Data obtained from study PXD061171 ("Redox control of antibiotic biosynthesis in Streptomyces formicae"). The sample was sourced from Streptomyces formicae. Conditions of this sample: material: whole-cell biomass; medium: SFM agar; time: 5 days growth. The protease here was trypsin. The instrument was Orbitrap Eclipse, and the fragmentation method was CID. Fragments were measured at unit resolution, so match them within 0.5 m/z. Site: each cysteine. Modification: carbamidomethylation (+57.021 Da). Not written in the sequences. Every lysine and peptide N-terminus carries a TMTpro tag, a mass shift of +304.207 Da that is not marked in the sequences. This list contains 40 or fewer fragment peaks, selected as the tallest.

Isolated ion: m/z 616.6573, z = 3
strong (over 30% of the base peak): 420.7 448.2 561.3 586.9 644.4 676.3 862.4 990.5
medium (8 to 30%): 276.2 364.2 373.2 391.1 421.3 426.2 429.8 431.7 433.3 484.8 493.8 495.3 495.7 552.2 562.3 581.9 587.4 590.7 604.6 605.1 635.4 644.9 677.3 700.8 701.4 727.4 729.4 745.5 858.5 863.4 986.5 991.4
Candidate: QQPSLQWDLGDTR
Chance of being right: 99%
Molecular formula: C74[13C]7H127N21[15N]2O26
Intensity explained: 73%
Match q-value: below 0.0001
Protein match: Putative threonylcarbamoyl-AMP synthase (KY5_5480, A0A291QG09)
Organism: Streptomyces formicae
Fragment ions: 561.3 is y5+ or b2+; 862.4 is y7+; 586.9 is b7++; 990.5 is y8+; 676.3 is y6+; 644.4 is y11++ or b8++; 448.2 is y4+; 727.4 is b4-H2O+; 700.8 is b9++; 863.4 is y7+ iso1; 373.2 is y3-H2O+ or b4++; 986.5 is b6+; 858.5 is b5+; 493.8 is b6++; 745.5 is b4+; 484.8 is b6-H2O++; 729.4 is b10++; 495.7 is y8++; 552.2 is y9++; 677.3 is y6+ iso1; 391.1 is y3+; 433.3 is b1+; 276.2 is y2+; 635.4 is b8-H2O++ or y11-H2O++; 431.7 is y7++; 991.4 is y8+ iso1